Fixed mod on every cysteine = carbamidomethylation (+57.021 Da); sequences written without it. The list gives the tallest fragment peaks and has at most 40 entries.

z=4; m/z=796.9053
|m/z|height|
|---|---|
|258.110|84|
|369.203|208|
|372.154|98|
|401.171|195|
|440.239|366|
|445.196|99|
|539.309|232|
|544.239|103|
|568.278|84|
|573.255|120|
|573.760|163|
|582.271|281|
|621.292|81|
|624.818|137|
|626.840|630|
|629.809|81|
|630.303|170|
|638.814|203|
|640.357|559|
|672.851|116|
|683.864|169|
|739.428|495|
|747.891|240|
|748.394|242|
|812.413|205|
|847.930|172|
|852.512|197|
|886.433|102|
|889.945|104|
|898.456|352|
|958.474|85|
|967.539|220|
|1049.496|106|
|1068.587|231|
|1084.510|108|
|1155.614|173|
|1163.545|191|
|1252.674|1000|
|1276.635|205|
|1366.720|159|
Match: LTDDQGKQYNLLTAEGANPSTDIVTVAGHR
Chance of being right: 0.99
Mods: none; Error: +3.9 ppm; Intensity explained: 92%; Bonds covered: 21 of 29; Order not shown by the fragments: L1-D4, G6-Q8, G16-A17, G28-R30
Assigned peaks:
m/z 369.20: y3
m/z 440.24: y4
m/z 539.31: y5
m/z 640.36: y6
m/z 739.43: y7
m/z 852.51: y8
m/z 967.54: y9
m/z 1068.59: y10
m/z 1155.61: y11
m/z 1252.67: y12
m/z 626.84: y12(2+)
m/z 1366.72: y13
m/z 683.86: y13(2+)
m/z 747.89: y15(2+)
m/z 812.41: y16(2+)
m/z 847.93: y17(2+)
m/z 898.46: y18(2+)
m/z 445.20: b4
m/z 573.26: b5
m/z 886.43: b8
m/z 1049.50: b9
m/z 1163.55: b10
m/z 582.27: b10(2+)
m/z 1276.64: b11
m/z 638.81: b11(2+)
m/z 889.95: y18-NH3(2+)
m/z 573.76: b10-NH3(2+)
m/z 629.81: b11-H2O(2+)
m/z 630.30: b11-NH3(2+)
m/z 258.11: internal AEG
m/z 372.15: internal EGAN
m/z 401.17: internal PSTD
m/z 748.39: y15(2+) M+1

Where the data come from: Enzymatic digestion was performed using trypsin. Instrument of acquisition: Q Exactive.